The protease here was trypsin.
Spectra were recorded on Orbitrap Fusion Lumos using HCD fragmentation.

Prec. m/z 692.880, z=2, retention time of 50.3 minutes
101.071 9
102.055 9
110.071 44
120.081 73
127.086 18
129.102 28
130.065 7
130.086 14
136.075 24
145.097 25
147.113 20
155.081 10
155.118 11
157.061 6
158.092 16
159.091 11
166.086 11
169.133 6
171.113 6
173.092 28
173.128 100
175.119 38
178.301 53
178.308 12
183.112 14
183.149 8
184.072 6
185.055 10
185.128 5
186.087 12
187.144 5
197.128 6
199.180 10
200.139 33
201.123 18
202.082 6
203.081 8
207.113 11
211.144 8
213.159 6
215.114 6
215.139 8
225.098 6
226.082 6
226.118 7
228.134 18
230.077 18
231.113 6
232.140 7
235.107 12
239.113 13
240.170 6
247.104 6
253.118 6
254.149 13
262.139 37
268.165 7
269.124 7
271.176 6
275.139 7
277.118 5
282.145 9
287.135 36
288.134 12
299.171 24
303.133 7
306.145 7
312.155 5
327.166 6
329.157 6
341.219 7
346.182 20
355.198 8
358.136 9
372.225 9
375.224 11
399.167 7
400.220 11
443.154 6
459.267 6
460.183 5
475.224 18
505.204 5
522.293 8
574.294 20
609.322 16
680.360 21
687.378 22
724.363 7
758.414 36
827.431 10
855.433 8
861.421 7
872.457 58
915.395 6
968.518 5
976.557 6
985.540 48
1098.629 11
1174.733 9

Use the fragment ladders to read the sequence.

Converting the precursor at m/z 692.880 (2+) to neutral mass gives 1383.745 Da.

y ions, from the C-terminus, starting at water plus a proton (19.018):
y1 175.119: +156.101 = R
y2 232.140: +57.021 = G
y3 346.182: +114.042 = N
y4 475.224: +129.042 = E
y5 574.294: +99.070 = V
y6 687.378: +113.084 = L/I
y7 758.414: +71.036 = A
y8 872.457: +114.043 = N
y9 985.540: +113.083 = L/I
y10 1098.629: +113.089 = L/I
Gap from the last y ion to MH+: 286.12 = residues left unassigned

The b-ion series, read from the N-terminus, with a start of 1.007 (one proton):
b2 173.092: +172.085 = a mass that would fit A + T
b3 287.135: +114.043 = N
b4 400.220: +113.085 = L/I

That gives {172.085}NLLNALVENGR; these steps do not settle the rest. Leu and Ile weigh the same, so both are written L.

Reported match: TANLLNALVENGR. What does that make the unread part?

- TA: calculated 172.085, observed 172.085
Total: 1383.747 Da calculated, 1383.745 Da from the precursor.

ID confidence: firm
Fragment annotation:
872.46 → y(8)
985.54 → y(9)
175.12 → y(1)
287.14 → b(3)
758.41 → y(7)
173.09 → b(2)
145.10 → a(2)
299.17 → int. ANL
687.38 → y(6)
346.18 → y(3)
574.29 → y(5)
475.22 → y(4)
158.09 → y(1)-NH3
400.22 → b(4)
1098.63 → y(10)
155.08 → b(2)-H2O
372.23 → a(4)
102.06 → Imm-E
855.43 → y(8)-NH3
232.14 → y(2)
269.12 → b(3)-H2O
341.22 → int. NLL
215.11 → y(2)-NH3
329.16 → y(3)-NH3
968.52 → y(9)-NH3